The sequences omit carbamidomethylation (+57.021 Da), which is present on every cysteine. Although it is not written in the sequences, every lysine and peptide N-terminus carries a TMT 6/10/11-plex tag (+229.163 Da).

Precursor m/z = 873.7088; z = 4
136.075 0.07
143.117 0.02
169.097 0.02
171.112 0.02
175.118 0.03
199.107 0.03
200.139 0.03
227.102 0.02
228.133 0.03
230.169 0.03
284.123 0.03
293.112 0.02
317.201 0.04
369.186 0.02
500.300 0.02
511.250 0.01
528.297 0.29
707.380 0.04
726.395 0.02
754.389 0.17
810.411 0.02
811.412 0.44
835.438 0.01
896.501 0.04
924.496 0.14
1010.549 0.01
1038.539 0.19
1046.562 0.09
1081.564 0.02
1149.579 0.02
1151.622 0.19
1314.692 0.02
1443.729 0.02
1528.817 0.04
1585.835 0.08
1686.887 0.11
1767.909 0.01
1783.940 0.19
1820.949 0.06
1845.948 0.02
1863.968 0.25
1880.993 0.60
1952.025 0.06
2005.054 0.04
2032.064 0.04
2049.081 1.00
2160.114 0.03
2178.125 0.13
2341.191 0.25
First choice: SPNPEGINIYEPAPPTGPTQRPLETLGNFR - near certain
Modifications: only the fixed ones
Elemental formula: C153[13C]4H244N41[15N]O48
Explained intensity: 96%
Bond coverage: 18 of 29
From protein: F-box only protein 50 (NCCRP1, Q6ZVX7)
Position in protein: 108-137
Taxon: Homo sapiens
Measured neutral mass: 3490.806 Da
Stretches of unproven order: P2-N3, P4-E5, P18-R21, P22-E24, T25-F29
Peak labels: y1+ 175.118, y6+ 707.380, y9+ 1046.562, y13+ 1528.817, y14+ 1585.835, y15+ 1686.887, y16+ 1783.940, y17+ 1880.993, y18+ 1952.025, y19+ 2049.081, y20+ 2178.125, y21+ 2341.191, b1+ 317.201, b3+ 528.297, b5+ 754.389, b6+ 811.412, b7+ 924.496, b8+ 1038.539, b9+ 1151.622, b10+ 1314.692, b11+ 1443.729, y15-NH3++ 835.438, y17-NH3+ 1863.968, y19-NH3+ 2032.064, y20-H2O+ 2160.114, a3+ 500.300, a5+ 726.395, a7+ 896.501, a8+ 1010.549, int GI-CO 143.117, int PA 169.097, int GI 171.112, int PT 199.107, int IN-CO 200.139, int PE 227.102, int IN 228.133, int PEG 284.123, int YE 293.112, int PEGIN 511.250, immonium Y 136.075, tag ion 230.169

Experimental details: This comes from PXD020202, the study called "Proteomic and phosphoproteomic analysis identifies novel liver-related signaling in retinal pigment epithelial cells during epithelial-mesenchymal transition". Origin (species): Homo sapiens. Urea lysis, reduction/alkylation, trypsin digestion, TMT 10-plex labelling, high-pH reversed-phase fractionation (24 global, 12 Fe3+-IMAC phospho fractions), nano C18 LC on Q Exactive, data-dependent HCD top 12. Sample details: strain: hiPSC-derived retinal pigment epithelium (from IMR-90 fibroblast iPSCs); material: cells. The enzyme used for digestion was trypsin. Spectra were acquired on Q Exactive. Fragment peaks have been charge-reduced to 1+ wherever their charge could be determined.